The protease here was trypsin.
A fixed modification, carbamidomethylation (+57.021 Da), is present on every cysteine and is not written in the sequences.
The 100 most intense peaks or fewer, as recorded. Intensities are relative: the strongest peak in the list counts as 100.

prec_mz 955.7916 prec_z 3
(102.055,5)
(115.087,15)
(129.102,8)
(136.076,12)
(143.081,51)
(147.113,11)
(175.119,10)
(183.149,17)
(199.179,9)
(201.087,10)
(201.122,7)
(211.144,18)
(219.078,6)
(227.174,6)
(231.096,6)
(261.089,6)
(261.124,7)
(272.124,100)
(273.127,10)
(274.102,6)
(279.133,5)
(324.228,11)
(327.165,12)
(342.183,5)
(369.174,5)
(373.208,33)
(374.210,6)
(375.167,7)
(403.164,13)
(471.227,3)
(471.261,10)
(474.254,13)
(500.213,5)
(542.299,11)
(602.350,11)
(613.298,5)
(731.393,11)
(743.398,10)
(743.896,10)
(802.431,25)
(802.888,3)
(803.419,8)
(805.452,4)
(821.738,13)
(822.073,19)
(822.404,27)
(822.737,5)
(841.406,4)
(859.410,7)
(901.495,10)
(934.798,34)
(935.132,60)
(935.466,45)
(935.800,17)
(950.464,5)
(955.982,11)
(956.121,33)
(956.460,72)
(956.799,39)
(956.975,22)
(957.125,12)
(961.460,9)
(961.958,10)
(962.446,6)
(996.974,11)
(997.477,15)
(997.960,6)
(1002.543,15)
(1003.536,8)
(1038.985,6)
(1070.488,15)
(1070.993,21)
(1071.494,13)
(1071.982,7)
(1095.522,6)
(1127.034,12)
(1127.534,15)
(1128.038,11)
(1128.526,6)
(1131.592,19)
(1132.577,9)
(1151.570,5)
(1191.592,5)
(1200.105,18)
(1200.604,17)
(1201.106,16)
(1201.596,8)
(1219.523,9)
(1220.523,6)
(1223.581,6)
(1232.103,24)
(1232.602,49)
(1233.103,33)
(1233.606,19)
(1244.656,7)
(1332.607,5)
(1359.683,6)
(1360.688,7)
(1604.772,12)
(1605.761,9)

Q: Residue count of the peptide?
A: Residue count: 27.

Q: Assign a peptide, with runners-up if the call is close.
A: {"AAEMPIIM(ox)ASTEGGMDIETVAEKTPEK": 0.99}

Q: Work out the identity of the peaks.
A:
m/z 272.12: b3
m/z 143.08: b2
m/z 1232.60: y23 2+ iso1
m/z 1233.10: y23 2+ iso2
m/z 373.21: y3
m/z 802.43: y7
m/z 1232.10: y23 2+
m/z 1070.99: y20 2+ iso1
m/z 1131.59: y10
m/z 1233.61: y23 2+ iso3
m/z 1200.11: y23-CH4SO 2+
m/z 211.14: internal PI
m/z 1200.60: y23-CH4SO 2+ iso1
m/z 183.15: internal PI-CO
m/z 1201.11: y23-CH4SO 2+ iso2
m/z 1002.54: y9
m/z 1070.49: y20 2+
m/z 115.09: a2
m/z 997.48: y19 2+ iso1
m/z 1127.53: y21 2+ iso1
m/z 474.25: y4
m/z 1071.49: y20 2+ iso2
m/z 403.16: b4
m/z 1604.77: y15
m/z 1127.03: y21 2+
m/z 324.23: internal PII
m/z 996.97: y19 2+
m/z 602.35: y5
m/z 147.11: y1
m/z 731.39: y6
m/z 542.30: internal PIIM(ox)A
m/z 1128.04: y21 2+ iso2
m/z 471.26: internal PIIM(ox)
m/z 961.96: y18 2+ iso1
m/z 273.13: b3 iso1
m/z 201.09: internal AE
m/z 901.50: y8
m/z 961.46: y18 2+
m/z 199.18: internal II-CO
m/z 129.10: y1-H2O
m/z 201.12: internal TV
m/z 1244.66: y11
m/z 261.12: internal IM(ox)
m/z 375.17: a4
m/z 1360.69: y12 iso1
m/z 231.10: internal TE
m/z 1223.58: y23-NH3 2+
m/z 219.08: internal M(ox)A
m/z 261.09: internal EM
m/z 374.21: internal IIM(ox)
m/z 1359.68: y12
m/z 227.17: internal II
m/z 102.06: E immonium
m/z 342.18: internal MPI
m/z 613.30: b6
m/z 500.21: b5
m/z 471.23: internal EMPI
m/z 802.89: y15 2+

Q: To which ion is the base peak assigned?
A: The identity of the m/z 272.124 peak is b3: the first 3 residues (AAE), charge 1+.

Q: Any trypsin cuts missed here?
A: No cut occurred after K23, so the count is 1.